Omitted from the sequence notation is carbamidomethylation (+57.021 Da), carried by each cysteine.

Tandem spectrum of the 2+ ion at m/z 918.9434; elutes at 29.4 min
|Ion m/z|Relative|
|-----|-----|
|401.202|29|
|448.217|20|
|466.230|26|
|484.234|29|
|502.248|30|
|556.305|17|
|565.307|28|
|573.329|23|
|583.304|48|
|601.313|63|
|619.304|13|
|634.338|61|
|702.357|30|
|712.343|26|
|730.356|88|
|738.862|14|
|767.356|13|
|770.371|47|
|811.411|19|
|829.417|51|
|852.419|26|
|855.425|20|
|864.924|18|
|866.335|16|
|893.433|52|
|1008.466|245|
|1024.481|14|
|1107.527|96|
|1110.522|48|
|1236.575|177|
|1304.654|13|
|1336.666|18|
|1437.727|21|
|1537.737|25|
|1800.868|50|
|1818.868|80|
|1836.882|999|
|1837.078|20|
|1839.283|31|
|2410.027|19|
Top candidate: EGITTVEVDCVSETGIK
Chance of being right: 99%
Error: -5.4 ppm | Bond coverage: 8 of 16 | Source protein: NAD(P)-binding protein (PDIGIT_LOCUS10752, A0A9W4XMQ5) | Taxon: Periconia digitata | Observed mass: 1835.872 Da | Order not shown by the fragments: E1-I3, C10-V11, S12-K17
Peak labels:
mz,ion
634.338,y6
893.433,y8
1008.466,y9
1107.527,y10
1236.575,y11
1537.737,y14
401.202,b4
502.248,b5
601.313,b6
730.356,b7
829.417,b8
484.234,b5-H2O
583.304,b6-H2O
712.343,b7-H2O
811.411,b8-H2O
1836.882,precursor

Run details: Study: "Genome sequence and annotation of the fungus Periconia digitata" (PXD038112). organism=Periconia digitata. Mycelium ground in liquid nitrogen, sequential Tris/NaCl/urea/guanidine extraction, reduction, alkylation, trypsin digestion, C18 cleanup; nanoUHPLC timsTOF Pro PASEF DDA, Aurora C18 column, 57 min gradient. Recorded for this sample: strain: Y3 (CNCM I-4278); material: mycelium. Proteins were digested with trypsin. Data were collected on timsTOF Pro.